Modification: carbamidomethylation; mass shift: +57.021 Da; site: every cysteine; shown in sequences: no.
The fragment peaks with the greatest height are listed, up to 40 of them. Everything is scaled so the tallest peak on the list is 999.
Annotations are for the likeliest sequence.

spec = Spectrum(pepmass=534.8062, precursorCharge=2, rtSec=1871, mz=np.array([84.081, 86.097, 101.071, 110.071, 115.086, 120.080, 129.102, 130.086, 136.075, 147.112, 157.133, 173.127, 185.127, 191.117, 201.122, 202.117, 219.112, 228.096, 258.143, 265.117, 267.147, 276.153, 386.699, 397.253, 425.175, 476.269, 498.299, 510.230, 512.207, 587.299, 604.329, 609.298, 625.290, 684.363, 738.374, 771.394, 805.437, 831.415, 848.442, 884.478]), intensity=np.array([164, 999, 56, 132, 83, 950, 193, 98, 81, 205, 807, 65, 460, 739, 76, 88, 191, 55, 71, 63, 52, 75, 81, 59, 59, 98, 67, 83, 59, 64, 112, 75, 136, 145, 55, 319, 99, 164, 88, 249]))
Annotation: y1 +K = 147.112; y3 +HI = 397.253; y4 +T = 498.299; y6 +GE = 684.363; y7 +S = 771.394; y8 +L = 884.478; b2 +AI = 185.127; y1-H2O = 129.102; y1-NH3 = 130.086; a2 = 157.133; int(LS-CO) = 173.127; int(LS) = 201.122; int(LSG) = 258.143; int(GETH) = 425.175; imm(K-NH3) = 84.081; imm(L/I) = 86.097; imm(H) = 110.071
What it could be:
1) AILSGETHIK [0.99]
Chemical formula: C47H81N13O15 | Monoisotopic mass: 1067.5975 Da | Mass error: +0.3 ppm | Cleavages seen: 6 of 9 | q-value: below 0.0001 | Protein match: Protein-glutamine gamma-glutamyltransferase 2 (A0A671URP0) | Residues: 385-394 | Species: Sparus aurata | Observed mass: 1067.598 Da

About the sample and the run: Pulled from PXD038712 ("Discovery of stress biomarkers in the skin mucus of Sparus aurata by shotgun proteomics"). Source organism: Sparus aurata. Conditions of this sample: material: skin mucus; treatment: hypoxia. The proteins underwent trypsin digestion. Instrument = Q Exactive.